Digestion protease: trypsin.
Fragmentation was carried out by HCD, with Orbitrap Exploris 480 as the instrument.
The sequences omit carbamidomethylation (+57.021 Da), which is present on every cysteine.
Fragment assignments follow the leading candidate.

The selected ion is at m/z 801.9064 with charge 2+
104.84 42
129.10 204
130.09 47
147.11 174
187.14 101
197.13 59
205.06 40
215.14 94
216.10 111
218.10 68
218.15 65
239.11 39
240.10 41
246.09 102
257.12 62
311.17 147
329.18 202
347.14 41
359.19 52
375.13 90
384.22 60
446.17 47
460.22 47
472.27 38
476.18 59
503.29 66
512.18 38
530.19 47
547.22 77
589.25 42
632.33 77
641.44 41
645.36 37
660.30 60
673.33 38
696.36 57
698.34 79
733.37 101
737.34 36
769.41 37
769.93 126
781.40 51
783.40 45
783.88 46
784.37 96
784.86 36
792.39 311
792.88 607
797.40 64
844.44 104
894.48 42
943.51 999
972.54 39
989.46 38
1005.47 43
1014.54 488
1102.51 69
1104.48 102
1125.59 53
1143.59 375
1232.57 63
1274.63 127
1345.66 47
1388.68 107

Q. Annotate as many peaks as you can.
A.
mz,ion
147.11,y1
503.29,y4
632.33,y5
733.37,y6
943.51,y8
1014.54,y9
1143.59,y10
1274.63,y11
1388.68,y12
215.14,b2
329.18,b3
460.22,b4
660.30,b6
129.10,y1-H2O
130.09,y1-NH3
1125.59,y10-H2O
197.13,b2-H2O
311.17,b3-H2O
187.14,a2
216.10,internal TN
218.10,internal NM-CO
246.09,internal NM
347.14,internal TNM
375.13,internal NME
446.17,internal NMEA
476.18,internal TNME
698.34,internal PLTEEQ

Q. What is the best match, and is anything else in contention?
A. ITNMEAPLTEEQVK [very strong]

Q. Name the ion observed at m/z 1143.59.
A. m/z 1143.59, ion y10, the last 10 residues (EAPLTEEQVK), charge 1+.

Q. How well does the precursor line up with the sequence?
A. +0.7 ppm, based on a calculated m/z of 801.9058.

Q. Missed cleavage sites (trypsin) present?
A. Zero missed sites.

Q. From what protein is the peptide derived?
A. Tetratricopeptide repeat (TPR) family protein (BT_0421, Q8AAP3, Bacteroides thetaiotaomicron), residues 477 to 490; number of other genes with the same peptide: 12.